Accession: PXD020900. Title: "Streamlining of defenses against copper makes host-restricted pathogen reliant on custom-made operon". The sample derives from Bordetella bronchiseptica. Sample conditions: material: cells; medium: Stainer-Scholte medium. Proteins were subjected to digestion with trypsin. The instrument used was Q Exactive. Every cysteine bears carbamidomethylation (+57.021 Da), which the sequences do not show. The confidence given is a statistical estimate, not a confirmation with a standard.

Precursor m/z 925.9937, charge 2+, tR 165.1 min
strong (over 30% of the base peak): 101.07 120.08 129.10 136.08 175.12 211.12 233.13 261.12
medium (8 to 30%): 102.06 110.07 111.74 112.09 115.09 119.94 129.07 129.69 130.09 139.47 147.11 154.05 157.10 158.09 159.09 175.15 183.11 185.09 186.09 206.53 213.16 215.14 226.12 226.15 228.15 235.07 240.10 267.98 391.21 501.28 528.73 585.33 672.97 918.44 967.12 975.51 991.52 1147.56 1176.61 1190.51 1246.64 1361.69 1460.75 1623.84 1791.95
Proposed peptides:
#1 ARYPACSVELLTLTTR: 90%
Calculated mass: 1849.9720 Da | Mass error: +0.4 ppm | Bonds covered: 5 of 15 | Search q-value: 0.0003 | Protein: Porphobilinogen deaminase (hemC, Q7WKM1) | Residues: 30-45
Peak labels: 102.06 [immonium E], 112.09 [immonium R-NH3], 136.08 [immonium Y], 158.09 [y1-NH3], 175.12 [y1], 211.12 [b2-NH3], 228.15 [b2], 391.21 [b3], 1147.56 [b10], 1361.69 [b12], 1460.75 [y13], 1623.84 [y14]